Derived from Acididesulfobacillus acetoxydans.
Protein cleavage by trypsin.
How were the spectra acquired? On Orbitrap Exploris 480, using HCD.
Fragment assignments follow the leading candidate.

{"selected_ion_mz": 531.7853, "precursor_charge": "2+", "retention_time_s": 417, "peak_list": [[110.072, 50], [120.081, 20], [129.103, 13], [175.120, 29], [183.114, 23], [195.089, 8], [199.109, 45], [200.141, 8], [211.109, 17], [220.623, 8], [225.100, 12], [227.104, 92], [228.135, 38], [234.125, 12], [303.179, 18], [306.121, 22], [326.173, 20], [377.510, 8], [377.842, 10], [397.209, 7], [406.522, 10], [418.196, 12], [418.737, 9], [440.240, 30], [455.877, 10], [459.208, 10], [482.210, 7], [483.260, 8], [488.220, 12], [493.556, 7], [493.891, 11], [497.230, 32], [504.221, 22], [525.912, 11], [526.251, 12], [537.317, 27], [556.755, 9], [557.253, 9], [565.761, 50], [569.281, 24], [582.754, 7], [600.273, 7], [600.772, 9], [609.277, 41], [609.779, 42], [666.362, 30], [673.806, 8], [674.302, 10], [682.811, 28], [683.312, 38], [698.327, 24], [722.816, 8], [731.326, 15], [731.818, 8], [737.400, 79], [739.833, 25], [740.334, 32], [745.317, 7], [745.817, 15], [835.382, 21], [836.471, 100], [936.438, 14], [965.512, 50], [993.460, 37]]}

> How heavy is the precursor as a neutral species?
In daltons, 1061.556, from (m/z − 1.00728) × 2.

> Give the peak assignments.
175.120 -> y1 | 537.317 -> y4 | 666.362 -> y5 | 737.400 -> y6 | 836.471 -> y7 | 418.737 -> y7(2+) | 965.512 -> y8 | 483.260 -> y8(2+) | 227.104 -> b2 | 326.173 -> b3 | 397.209 -> b4 | 526.251 -> b5 | 199.109 -> a2

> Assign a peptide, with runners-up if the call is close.
PEVAEAYKR
Assignment confidence: firm